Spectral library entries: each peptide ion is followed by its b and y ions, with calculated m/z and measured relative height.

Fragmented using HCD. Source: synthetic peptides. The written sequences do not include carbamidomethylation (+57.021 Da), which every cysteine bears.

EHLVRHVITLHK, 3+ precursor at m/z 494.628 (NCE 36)
147.113	71	y1
240.134	6	b4++
267.109	100	b2
284.172	62	y2
380.193	35	b3
386.714	19	b6++
397.256	8	y3
436.248	27	b7++
492.791	20	b8++
498.303	24	y4
543.314	16	b9++
551.846	24	y9++
608.388	50	y10++
611.388	31	y5
635.362	15	b5
710.456	5	y6
772.421	26	b6
871.490	6	b7
1198.705	6	b10

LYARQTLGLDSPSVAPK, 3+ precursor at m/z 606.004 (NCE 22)
147.113	4	y1
244.166	21	y2
277.155	18	b2
299.682	25	y6++
315.203	12	y3
316.679	1	b5++
343.198	16	y7++
367.203	16	b6++
423.745	23	b7++
452.256	27	b8++
457.253	9	y9++
485.764	9	y10++
501.303	5	y5
504.293	2	b4
508.798	28	b9++
542.306	4	y11++
566.311	48	b10++
598.356	68	y6
609.828	34	b11++
632.352	3	b5
685.388	53	y7
701.870	3	b13++
733.399	30	b6
734.910	5	y14++
751.404	3	b14++
770.428	63	y15++
786.923	11	b15++
800.415	100	y8
846.483	27	b7
851.960	19	y16++
903.505	43	b8
913.499	11	y9
970.520	57	y10
1016.589	7	b9
1131.616	4	b10
1218.648	4	b11

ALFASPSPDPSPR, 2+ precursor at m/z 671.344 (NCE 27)
175.119	1	y1
185.128	13	b2
272.172	2	y2
332.197	28	b3
334.672	2	y6++
378.188	2	y7++
403.234	12	b4
426.714	11	y8++
456.257	46	y4
470.230	14	y9++
490.266	17	b5
505.749	1	y10++
571.283	1	y5
579.283	7	y11++
587.319	1	b6
635.825	1	y12++
668.336	10	y6
674.351	1	b7
755.368	6	y7
852.421	100	y8
886.430	2	b9
939.453	38	y9
1010.490	20	y10
1070.515	1	b11
1157.559	7	y11

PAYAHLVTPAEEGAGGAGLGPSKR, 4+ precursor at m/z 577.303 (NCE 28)
169.097	9	b2
175.119	6	y1
244.153	2	y4++
270.632	3	b5++
272.664	6	y5++
324.186	1	y11+++
327.174	13	b6++
329.206	4	y6++
357.716	8	y7++
376.708	14	b7++
393.235	6	y8++
421.746	8	y9++
427.232	16	b8++
450.257	33	y10++
475.758	6	b9++
485.251	100	y16+++
485.775	13	y11++
487.299	9	y4
511.277	8	b10++
514.286	70	y12++
518.934	26	y17+++
540.257	11	b5
544.320	24	y5
551.957	2	y18+++
575.798	12	b11++
578.807	37	y13++
635.338	6	y20+++
640.320	7	b12++
643.328	47	y14++
653.341	15	b6
657.404	3	y6
659.017	2	y21+++
668.830	7	b13++
678.847	27	y15++
704.349	2	b14++
714.426	11	y7
727.373	88	y16++
732.859	2	b15++
752.409	21	b7
777.897	28	y17++
827.431	8	y18++
842.484	2	y9
853.457	27	b8
883.973	2	y19++
899.506	7	y10
1021.547	6	b10
1027.564	2	y12
1150.589	5	b11

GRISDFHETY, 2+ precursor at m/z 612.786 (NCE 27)
182.081	11	y1
214.130	2	b2
283.129	12	y2
327.214	1	b3
338.674	1	b6++
407.204	54	b7++
412.171	3	y3
414.246	1	b4
471.725	100	b8++
522.249	69	b9++
529.273	41	b5
549.230	5	y4
676.341	33	b6
696.299	9	y5
811.326	1	y6
813.400	27	b7
898.358	1	y7
942.443	11	b8
1011.442	2	y8
1043.490	1	b9

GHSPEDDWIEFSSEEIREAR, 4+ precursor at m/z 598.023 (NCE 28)
175.119	3	y1
195.088	1	b2
246.156	5	y2
282.120	3	b3
322.696	1	y5++
387.217	3	y6++
451.738	3	y7++
462.678	5	b8++
489.248	1	y12+++
495.254	8	y8++
508.215	1	b5
519.220	1	b9++
538.770	20	y9++
612.304	48	y10++
623.242	1	b6
676.826	100	y11++
733.368	27	y12++
738.269	10	b7
826.407	3	y13++
924.348	28	b8
1037.432	3	b9
1166.475	1	b10

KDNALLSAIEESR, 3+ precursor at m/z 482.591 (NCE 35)
175.119	16	y1
215.108	1	b4++
244.129	6	b2
262.151	39	y2
271.650	2	b5++
317.164	8	y5++
328.192	1	b6++
352.682	1	y6++
358.172	4	b3
371.708	3	b7++
391.194	36	y3
429.209	23	b4
520.236	100	y4
528.290	1	b10++
542.293	43	b5
633.320	46	y5
655.377	14	b6
704.357	19	y6
742.409	7	b7
791.389	30	y7
813.446	12	b8
904.473	4	y8
926.531	1	b9

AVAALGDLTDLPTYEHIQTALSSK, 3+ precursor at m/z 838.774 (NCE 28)
147.113	9	y1
171.113	42	b2
234.145	8	y2
242.150	68	b3
313.187	78	b4
321.177	8	y3
426.271	20	b5
434.261	8	y4
598.320	9	b7
638.830	23	y11++
734.404	13	y7
737.880	58	y13++
794.422	31	y14++
812.451	6	b9
851.936	23	y15++
902.460	51	y16++
959.002	30	y17++
984.547	12	y9
1016.515	21	y18++
1041.031	9	b20++
1045.026	100	y19++
1101.568	44	y20++
1137.087	14	y21++
1172.605	13	y22++
1276.653	21	y11
1474.754	32	y13

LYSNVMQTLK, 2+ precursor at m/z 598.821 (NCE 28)
147.113	5	y1
260.197	3	y2
277.155	31	b2
360.210	1	y6++
361.245	8	y3
364.187	6	b3
417.231	1	y7++
460.747	1	y8++
478.230	2	b4
489.303	8	y4
542.279	6	y9++
577.298	4	b5
620.344	30	y5
708.339	1	b6
719.412	10	y6
833.455	14	y7
836.397	1	b7
920.487	100	y8
937.445	1	b8
1050.529	1	b9
1083.550	13	y9

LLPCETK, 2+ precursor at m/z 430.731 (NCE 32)
147.113	13	y1
227.175	13	b2
248.160	22	y2
317.647	41	y5++
377.203	8	y3
537.234	29	y4
634.286	100	y5
714.349	1	b6
747.371	3	y6

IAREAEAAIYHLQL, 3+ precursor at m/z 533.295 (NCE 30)
132.102	32	y1
185.128	9	b2
235.640	1	b4++
260.160	5	y2
271.158	4	b5++
335.680	17	b6++
341.230	5	b3
371.198	21	b7++
373.245	7	y3
393.729	6	y6++
406.717	10	b8++
429.248	1	y7++
463.259	3	b9++
470.272	5	b4
510.303	22	y4
541.309	23	b5
544.790	1	b10++
613.320	43	b11++
670.352	100	b6
673.367	61	y5
707.378	5	y12++
733.891	36	b13++
741.389	84	b7
742.896	13	y13++
786.451	38	y6
812.426	95	b8
857.488	21	y7
925.510	9	b9
928.525	10	y8
1088.573	17	b10
1225.632	1	b11

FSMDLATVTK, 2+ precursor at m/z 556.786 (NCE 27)
147.113	16	y1
235.108	48	b2
248.160	13	y2
347.229	4	y3
439.736	10	y8++
448.277	13	y4
481.175	10	b4
519.314	27	y5
632.398	27	y6
747.425	67	y7
878.465	100	y8
965.497	76	y9